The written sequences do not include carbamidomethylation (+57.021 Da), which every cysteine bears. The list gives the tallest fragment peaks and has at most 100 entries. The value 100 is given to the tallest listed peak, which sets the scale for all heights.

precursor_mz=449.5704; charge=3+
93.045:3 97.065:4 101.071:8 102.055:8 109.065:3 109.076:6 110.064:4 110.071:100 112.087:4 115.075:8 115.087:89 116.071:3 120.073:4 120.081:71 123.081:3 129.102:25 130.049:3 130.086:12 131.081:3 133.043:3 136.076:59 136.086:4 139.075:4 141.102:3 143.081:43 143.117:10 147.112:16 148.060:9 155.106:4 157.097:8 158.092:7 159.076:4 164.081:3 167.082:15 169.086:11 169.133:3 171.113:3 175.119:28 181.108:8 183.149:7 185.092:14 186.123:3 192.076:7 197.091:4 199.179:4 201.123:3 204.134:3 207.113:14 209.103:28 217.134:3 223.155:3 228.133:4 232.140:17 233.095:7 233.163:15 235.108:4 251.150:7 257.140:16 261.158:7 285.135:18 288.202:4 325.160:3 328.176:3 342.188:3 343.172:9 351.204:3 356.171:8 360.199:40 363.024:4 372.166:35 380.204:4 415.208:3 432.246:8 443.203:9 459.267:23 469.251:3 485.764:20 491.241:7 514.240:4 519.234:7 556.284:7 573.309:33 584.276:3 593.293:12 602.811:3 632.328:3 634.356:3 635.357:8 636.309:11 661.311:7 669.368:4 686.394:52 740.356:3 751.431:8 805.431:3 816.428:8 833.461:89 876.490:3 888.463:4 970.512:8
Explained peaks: imm. Q = 101.071; imm. H = 110.071; imm. R-NH3 = 112.087; a2 = 115.087; imm. F = 120.081; imm. Y = 136.076; b2 = 143.081; y1-NH3 = 158.092; y1 = 175.119; internal AH-CO = 181.108; internal AY-CO = 207.113; internal AH = 209.103; internal LN = 228.133; y2 = 232.140; internal FL-CO = 233.163; internal AY = 235.108; internal HF-CO = 257.140; internal FL = 261.158; internal HF = 285.135; y3-H2O = 342.188; y3-NH3 = 343.172; internal AHF = 356.171; y3 = 360.199; internal YAH = 372.166; internal AYAH = 443.203; y4 = 459.267; internal AHFL = 469.251; y8 2+ = 485.764; b5 = 514.240; internal YAHF = 519.234; y5-NH3 = 556.284; y5 = 573.309; y10 2+ = 602.811; b6 = 661.311; y6-NH3 = 669.368; y6 = 686.394; y7-NH3 = 816.428; y7 = 833.461; y8 = 970.512
Peptide call: AAYAHFLNVQGR
Match confidence: 0.99
Elemental formula: C61H91N19O16
Calculated monoisotopic mass: 1345.6891 Da
Precursor error: +0.2 ppm
Backbone bonds with an ion: 9 of 11
Organism: Mus musculus
Measured neutral mass: 1345.689 Da

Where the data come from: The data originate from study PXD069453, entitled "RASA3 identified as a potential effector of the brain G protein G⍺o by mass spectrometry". Sample from Mus musculus. Sample details: material: whole brain lysate immunoprecipitate; treatment: control IgG IP; extract: gel plug in-gel tryptic digest. Digestion enzyme: trypsin. Instrument of acquisition: Q Exactive Plus.